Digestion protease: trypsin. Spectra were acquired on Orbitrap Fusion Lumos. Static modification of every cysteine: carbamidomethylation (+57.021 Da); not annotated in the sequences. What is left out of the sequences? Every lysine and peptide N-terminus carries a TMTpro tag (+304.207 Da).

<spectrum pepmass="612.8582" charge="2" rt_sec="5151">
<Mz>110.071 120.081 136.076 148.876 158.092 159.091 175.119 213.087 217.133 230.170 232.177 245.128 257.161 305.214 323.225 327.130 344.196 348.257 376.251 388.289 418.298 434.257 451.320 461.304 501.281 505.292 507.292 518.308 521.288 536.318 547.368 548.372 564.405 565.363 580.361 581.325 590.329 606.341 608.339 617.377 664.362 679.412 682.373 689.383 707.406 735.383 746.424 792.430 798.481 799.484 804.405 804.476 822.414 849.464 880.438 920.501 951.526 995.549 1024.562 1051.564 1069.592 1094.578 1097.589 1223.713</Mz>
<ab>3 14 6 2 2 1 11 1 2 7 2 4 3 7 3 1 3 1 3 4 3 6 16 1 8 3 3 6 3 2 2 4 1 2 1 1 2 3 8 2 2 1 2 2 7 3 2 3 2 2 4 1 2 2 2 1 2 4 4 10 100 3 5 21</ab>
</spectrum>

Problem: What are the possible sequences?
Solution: AMTVPFVR 0.99

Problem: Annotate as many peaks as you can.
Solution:
120.081,imm. F
158.092,y1-NH3
175.119,y1
257.161,y2-NH3
305.214,tag ion
344.196,internal-VPF
348.257,a1
376.251,b1
501.281,y4-NH3
507.292,b2
518.308,y4
590.329,b3-H2O
608.339,b3
617.377,y5
679.412,a4
707.406,b4
849.464,y7
951.526,b6

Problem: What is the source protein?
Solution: Trifunctional enzyme subunit alpha, mitochondrial (Hadha, Q8BMS1), residues 272 to 279.

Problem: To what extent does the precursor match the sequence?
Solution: The mass error is -0.2 ppm, as the calculated m/z is 612.8583.

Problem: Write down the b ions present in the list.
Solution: b1, b2, b3, b4 and b6.

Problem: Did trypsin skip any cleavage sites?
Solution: Zero missed sites.